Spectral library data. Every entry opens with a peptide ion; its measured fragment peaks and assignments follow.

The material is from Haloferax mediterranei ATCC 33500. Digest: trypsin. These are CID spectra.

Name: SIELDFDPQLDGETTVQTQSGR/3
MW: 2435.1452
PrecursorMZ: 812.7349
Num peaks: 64
70.064 36 imm P
74.060 26 imm T
86.096 55 imm L/I
96.081 14
110.071 21
115.086 19
120.081 16 imm F
143.022 14
173.128 72 a2
175.118 19 y1
185.163 18
200.132 15
201.122 96 b2
219.112 14
228.129 16
231.056 14
232.139 23 y2
235.106 17
243.139 24
302.097 17 internal DGE
312.157 29 b3-H2O
319.181 19
320.169 20
330.165 81 b3
338.656 16
339.203 18 internal PQL
358.169 22 internal QTQ
379.200 29 y7-H2O++
406.719 22
407.227 17
443.245 32 b4
447.229 14 y4
455.260 17
481.253 16
548.283 52 y5
564.753 15
573.276 16 y11-H2O++
598.231 15
616.279 19
628.782 14
667.809 16
676.334 100 y6
705.375 19
716.329 22
720.714 14
756.368 18
775.407 28 y7
790.896 14
800.391 20 y15-NH3++
807.020 15
808.908 56 y15++
809.391 24
814.433 16
820.374 35 b7
876.453 21 y8
905.093 19
946.846 15
977.500 38 y9
1111.474 15
1118.509 20 y20++
1163.542 15 y11
1182.508 19
1273.585 16 b11
1278.573 14 y12
Est. probability: 90%